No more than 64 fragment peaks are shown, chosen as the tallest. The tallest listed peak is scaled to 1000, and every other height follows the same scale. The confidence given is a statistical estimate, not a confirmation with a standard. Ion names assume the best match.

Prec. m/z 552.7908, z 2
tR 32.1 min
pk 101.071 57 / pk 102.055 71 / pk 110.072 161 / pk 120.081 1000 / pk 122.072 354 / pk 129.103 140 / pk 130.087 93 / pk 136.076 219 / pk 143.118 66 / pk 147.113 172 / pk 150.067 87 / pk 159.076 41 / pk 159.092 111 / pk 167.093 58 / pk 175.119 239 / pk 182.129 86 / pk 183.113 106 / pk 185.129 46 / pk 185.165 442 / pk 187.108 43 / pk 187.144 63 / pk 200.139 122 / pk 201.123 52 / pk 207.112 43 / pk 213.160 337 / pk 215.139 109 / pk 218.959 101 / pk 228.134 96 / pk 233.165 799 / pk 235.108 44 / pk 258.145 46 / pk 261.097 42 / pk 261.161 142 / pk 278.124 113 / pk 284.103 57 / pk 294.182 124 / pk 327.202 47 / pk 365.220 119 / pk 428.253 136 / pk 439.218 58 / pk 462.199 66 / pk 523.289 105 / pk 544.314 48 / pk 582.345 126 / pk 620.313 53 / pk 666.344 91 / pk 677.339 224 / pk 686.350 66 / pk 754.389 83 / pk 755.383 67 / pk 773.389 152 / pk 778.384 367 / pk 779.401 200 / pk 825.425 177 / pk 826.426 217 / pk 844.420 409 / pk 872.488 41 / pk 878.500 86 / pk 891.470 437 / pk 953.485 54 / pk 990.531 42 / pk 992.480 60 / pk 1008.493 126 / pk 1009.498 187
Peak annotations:
| m/z | ion |
|---|---|
| 147.113 | y1 +K |
| 294.182 | y2 +F |
| 365.220 | y3 +A |
| 523.289 | y5 +GT |
| 686.350 | y6 +Y |
| 773.389 | y7 +S |
| 844.420 | y8 +A |
| 261.161 | b2 +FI |
| 129.103 | y1-H2O |
| 130.087 | y1-NH3 |
| 755.383 | y7-H2O |
| 233.165 | a2 |
| 120.081 | imm. F |
| 136.076 | imm. Y |
Putative peptide: FIASYGTAFK, 99%
Modified residues: none | Formula: C54H77N11O14 | Calculated monoisotopic mass: 1103.5651 Da | Share of listed intensity explained: 37% | Cleavages seen: 7 of 9 | Neutral mass: 1103.567 Da | Stretches of unproven order: F1-I2, G6-T7

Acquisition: The peptides come from proteins digested with trypsin. The experiment used Q Exactive as its mass spectrometer.